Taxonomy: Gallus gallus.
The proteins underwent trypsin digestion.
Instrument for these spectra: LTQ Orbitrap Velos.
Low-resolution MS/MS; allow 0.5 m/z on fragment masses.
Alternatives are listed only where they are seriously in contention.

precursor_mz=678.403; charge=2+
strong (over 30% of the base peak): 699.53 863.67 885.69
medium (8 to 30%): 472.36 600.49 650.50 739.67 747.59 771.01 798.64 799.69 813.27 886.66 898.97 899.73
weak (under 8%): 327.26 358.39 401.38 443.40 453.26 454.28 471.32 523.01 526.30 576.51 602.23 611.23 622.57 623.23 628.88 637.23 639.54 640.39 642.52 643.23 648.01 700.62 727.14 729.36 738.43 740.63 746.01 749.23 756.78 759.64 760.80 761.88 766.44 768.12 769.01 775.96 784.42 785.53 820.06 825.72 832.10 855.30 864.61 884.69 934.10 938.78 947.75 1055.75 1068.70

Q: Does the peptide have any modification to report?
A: Modifications to report: none.

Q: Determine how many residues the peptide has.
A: 13 residues long.

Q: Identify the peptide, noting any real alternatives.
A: VSNGISVVQAILR
Confidence: 99%

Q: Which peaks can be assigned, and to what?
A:
401.38 y3
472.36 y4
600.49 y5
699.53 y6
798.64 y7
885.69 y8
1055.75 y10
358.39 b4
471.32 b5
884.69 b9
1068.70 b11
453.26 b5-H2O
640.39 b7-NH3
738.43 b8-H2O
700.62 y6+i
799.69 y7+i
886.66 y8+i

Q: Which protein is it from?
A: Glutathione hydrolase (GGT2, A0A8V1A0P1), residues 642 to 654.

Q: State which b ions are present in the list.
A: b4, b5, b9 and b11.